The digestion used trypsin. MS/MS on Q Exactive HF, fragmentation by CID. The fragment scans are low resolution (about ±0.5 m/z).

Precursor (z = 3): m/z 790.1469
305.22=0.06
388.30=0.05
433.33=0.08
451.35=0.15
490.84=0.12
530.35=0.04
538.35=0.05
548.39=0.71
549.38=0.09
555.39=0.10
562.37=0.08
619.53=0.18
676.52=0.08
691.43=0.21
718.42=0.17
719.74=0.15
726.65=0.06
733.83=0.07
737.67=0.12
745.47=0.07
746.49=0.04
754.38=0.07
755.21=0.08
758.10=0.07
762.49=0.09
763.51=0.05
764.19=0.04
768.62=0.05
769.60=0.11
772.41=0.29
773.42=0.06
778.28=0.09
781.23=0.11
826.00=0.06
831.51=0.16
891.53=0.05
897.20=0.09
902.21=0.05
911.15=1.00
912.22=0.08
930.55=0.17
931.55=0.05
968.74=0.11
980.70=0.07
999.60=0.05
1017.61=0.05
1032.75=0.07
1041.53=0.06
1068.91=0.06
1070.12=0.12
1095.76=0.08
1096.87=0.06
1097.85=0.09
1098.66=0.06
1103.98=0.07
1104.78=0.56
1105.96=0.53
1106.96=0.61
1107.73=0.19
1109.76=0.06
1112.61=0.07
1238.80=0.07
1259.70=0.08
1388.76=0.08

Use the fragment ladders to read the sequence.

A precursor at m/z 790.1469 with charge 3+ means a neutral mass of 2367.419 Da.

In the y series, reading runs from the C-terminus and begins at water plus a proton (19.018):
y1 451.35: +432.33 = K(+304.21)
y2 548.39: +97.04 = P
y3 980.70: +432.31 = K(+304.21)
y4 1109.76: +129.06 = E
y5 1238.80: +129.04 = E
Delta mass, final y ion to intact peptide (MH+): 1129.63 = unidentified residues

b series, read from the N-terminus, beginning at a proton (1.007):
b? 718.42: +717.41 = unidentified residues
b? 831.51: +113.09 = L/I
b? 930.55: +99.04 = V
b? 1017.61: +87.06 = S
b? 1259.70: +242.09 = a gap that fits E + L/I, or N + Q (order open)
b? 1388.76: +129.06 = E
From: last b ion; to: whole peptide (MH+ - H2O); difference: 961.66 = unidentified residues

From b 1017.61, y 1238.80 and the neutral mass: 113.02 = L/I

From these steps alone: <717.41>LVSLEEK(+304.21)PK(+304.21). Read L as L or I.

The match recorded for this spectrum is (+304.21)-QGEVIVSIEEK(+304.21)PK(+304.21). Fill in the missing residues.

- (+304.21)-QGEV: calculated 717.398, observed 717.41
Calculated mass 2367.419 Da; observed 2367.419 Da.

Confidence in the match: firm, 99%
Ions assigned:
  451.35 y1
  490.84 y3²⁺
  530.35 y2-H2O
  548.39 y2
  549.38 y2 iso1
  555.39 y4²⁺
  676.52 y6²⁺
  718.42 b4
  719.74 y7²⁺
  769.60 y8²⁺
  826.00 y9²⁺
  831.51 b5
  902.21 b11-H2O²⁺
  911.15 b11²⁺
  930.55 b6
  931.55 b6 iso1
  968.74 y12²⁺
  980.70 y3
  999.60 b7-H2O
  1017.61 b7
  1109.76 y4
  1238.80 y5
  1259.70 b9
  1388.76 b10